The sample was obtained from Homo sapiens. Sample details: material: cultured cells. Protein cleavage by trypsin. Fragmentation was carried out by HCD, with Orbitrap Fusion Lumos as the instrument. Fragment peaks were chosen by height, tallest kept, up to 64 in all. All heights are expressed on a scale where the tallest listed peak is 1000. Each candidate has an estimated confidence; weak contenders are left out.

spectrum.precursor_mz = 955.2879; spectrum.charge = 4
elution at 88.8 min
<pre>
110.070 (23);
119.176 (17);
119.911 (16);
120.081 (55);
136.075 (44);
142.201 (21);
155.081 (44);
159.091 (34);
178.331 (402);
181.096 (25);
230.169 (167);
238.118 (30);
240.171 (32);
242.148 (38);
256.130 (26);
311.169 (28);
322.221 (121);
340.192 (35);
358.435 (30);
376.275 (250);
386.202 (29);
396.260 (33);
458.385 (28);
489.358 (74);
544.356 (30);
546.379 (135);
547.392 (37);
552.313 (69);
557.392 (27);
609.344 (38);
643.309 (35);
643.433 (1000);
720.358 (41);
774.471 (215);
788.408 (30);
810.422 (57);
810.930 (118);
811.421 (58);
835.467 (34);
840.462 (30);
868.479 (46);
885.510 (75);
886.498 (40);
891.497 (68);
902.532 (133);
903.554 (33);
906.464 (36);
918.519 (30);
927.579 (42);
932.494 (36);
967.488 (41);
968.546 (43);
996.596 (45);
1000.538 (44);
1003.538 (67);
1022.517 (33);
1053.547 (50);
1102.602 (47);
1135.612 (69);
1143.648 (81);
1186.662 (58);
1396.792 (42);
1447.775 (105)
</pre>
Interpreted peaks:
643.43 y_4+
376.28 y_1+
774.47 y_5+
230.17 tag ion
546.38 y_3+
902.53 y_6+
322.22 y_4++
1143.65 b_10+
489.36 y_2+
552.31 int PGIGVQ
891.50 b_18++
1186.66 y_9+
155.08 int GP
968.55 b_20++
242.15 int LQ
238.12 int GPT-H2O
386.20 b_5+
256.13 int GPT
Likeliest peptide: GSLGATGEIK[TMT6plex]GPTVGGGLPGIGVQGLEGNLQMPGIK[TMT6plex] (confidence 0.90)
PTMs: a TMT 6/10/11-plex tag on K10 and a TMT 6/10/11-plex tag on K36
Elemental formula: C162[13C]8H287N43[15N]2O51S
Error: +1.2 ppm
Bond coverage: 11 of 35
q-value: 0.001
From protein: Neuroblast differentiation-associated protein AHNAK (AHNAK, Q09666)
Location: 5463-5498
Species: Homo sapiens
Order not shown by the fragments: G1-A5, T6-K10, G11-L18, P19-G20, I21-E27, G28-L30